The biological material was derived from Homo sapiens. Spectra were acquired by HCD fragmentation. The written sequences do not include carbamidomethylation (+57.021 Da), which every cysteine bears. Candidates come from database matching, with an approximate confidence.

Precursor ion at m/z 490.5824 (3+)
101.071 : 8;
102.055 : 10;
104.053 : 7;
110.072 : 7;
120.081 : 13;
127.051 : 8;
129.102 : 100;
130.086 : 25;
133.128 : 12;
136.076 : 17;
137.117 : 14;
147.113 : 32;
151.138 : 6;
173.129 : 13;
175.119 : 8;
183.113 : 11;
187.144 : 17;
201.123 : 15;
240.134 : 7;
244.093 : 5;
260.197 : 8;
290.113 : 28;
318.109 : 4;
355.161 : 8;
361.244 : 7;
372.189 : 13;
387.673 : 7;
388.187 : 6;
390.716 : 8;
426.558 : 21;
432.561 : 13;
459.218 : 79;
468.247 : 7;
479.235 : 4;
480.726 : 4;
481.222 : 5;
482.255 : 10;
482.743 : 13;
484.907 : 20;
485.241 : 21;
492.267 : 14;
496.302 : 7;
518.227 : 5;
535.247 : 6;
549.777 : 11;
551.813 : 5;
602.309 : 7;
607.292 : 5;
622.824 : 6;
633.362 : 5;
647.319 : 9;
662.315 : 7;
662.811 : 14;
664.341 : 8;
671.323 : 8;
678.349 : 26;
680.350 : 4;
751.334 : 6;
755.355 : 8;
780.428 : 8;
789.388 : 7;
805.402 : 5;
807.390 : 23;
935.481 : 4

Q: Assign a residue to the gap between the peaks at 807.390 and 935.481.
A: The observed gap, 128.091, agrees with the residue mass of lysine (K), 128.095.

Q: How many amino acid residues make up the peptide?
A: A total of 12 residues.

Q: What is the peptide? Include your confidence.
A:
1. KQDYKEGEMTLK: 99%

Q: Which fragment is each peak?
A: {"129.102": "y1-H2O", "147.113": "y1", "678.349": "y6", "130.086": "y1-NH3", "807.390": "y7", "485.241": "precursor-NH3+++ M+1", "484.907": "precursor-NH3+++", "136.076": "imm(Y)", "662.811": "y11-NH3++", "372.189": "b3", "120.081": "b2-H2O++", "549.777": "y9++", "102.055": "imm(E)", "260.197": "y2", "671.323": "y11++", "101.071": "imm(Q)", "355.161": "b3-NH3", "361.244": "y3", "662.315": "b11++", "468.247": "y8++", "240.134": "b2-NH3", "789.388": "y7-H2O", "104.053": "imm(M)", "535.247": "b4", "388.187": "b6-NH3++", "481.222": "b8-NH3++", "518.227": "b4-NH3", "607.292": "y10++", "935.481": "y8", "480.726": "b8-H2O++", "318.109": "int. GEM"}

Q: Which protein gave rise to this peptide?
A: Proteasome subunit alpha type-4 (PSMA4, P25789), residues 176 to 187.

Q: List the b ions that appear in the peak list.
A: b3, b4 and b11.

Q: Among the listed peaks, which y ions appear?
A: y1, y2, y3, y6, y7, y8, y9, y10 and y11.